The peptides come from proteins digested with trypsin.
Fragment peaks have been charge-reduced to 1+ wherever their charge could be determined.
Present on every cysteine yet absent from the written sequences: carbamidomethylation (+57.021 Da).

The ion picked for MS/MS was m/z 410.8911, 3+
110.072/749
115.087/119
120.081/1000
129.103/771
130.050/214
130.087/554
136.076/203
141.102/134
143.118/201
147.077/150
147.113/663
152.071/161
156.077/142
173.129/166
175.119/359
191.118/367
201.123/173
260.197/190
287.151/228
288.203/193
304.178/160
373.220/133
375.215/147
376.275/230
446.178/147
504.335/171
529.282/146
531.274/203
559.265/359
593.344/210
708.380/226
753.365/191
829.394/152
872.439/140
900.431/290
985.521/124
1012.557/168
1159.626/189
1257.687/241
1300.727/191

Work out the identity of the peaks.
m/z 120.08: Imm-F
m/z 129.10: y1-H2O
m/z 130.09: y1-NH3
m/z 147.11: y1
m/z 191.12: a2
m/z 260.20: y2
m/z 375.22: b3
m/z 529.28: b5
m/z 872.44: a8
m/z 900.43: b8
m/z 1012.56: y9
m/z 1159.63: y10

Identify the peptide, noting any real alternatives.
AFRPGQENAIK (99%)

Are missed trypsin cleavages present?
No, none.

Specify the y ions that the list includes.
y1, y2, y9 and y10.

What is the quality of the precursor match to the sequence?
Calculation gives m/z 410.8912, hence an error of -0.2 ppm.